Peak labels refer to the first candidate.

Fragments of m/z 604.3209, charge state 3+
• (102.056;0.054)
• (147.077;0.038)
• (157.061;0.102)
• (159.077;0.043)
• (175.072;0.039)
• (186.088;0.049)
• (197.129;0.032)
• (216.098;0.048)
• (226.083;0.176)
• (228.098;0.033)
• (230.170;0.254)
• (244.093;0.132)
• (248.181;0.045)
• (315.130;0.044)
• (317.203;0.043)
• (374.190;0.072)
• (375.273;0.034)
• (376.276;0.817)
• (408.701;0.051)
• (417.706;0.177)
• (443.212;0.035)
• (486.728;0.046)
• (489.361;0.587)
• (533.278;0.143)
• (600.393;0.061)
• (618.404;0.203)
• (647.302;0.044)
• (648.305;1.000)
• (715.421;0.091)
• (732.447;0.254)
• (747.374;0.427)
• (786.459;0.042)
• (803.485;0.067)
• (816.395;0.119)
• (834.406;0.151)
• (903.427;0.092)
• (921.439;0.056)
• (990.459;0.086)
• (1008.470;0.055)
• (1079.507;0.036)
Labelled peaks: [(376.276, "y1"), (489.361, "y2"), (618.404, "y3"), (732.447, "y4"), (803.485, "y5"), (317.203, "b1"), (533.278, "b3"), (648.305, "b4"), (747.374, "b5"), (834.406, "b6"), (921.439, "b7"), (1008.470, "b8"), (1079.507, "b9"), (600.393, "y3-H2O"), (715.421, "y4-NH3"), (786.459, "y5-NH3"), (816.395, "b6-H2O"), (903.427, "b7-H2O"), (990.459, "b8-H2O"), (147.077, "int. SS-CO"), (157.061, "int. SS-H2O"), (159.077, "int. SA"), (175.072, "int. SS"), (186.088, "int. AN"), (216.098, "int. NE-CO"), (226.083, "int. NE-H2O"), (244.093, "int. NE"), (315.130, "int. ANE"), (102.056, "imm. E"), (230.170, "whole tag")]
Best candidate: [TMT6plex]-STDDVSSSANELK[TMT6plex] (confidence 0.99)
Molecular formula: C69[13C]8H129N17[15N]2O30 | Calculated monoisotopic mass: 1809.9362 Da | Matched intensity: 90% | Cleavages seen: 11 of 12 | Source protein: Collagen type VI alpha 3 chain (COL6A3, A0A669BIT2) | Location: 1374-1386 | Precursor neutral mass: 1809.941 Da | Residues whose order the peaks leave open: T2-D3

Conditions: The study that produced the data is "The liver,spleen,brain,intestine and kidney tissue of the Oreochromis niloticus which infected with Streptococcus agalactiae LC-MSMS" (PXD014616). Sample origin: Oreochromis niloticus niloticus. Sample conditions: fraction: 5. Proteins were cut into peptides with trypsin. Recorded with HCD fragmentation (instrument: Q Exactive).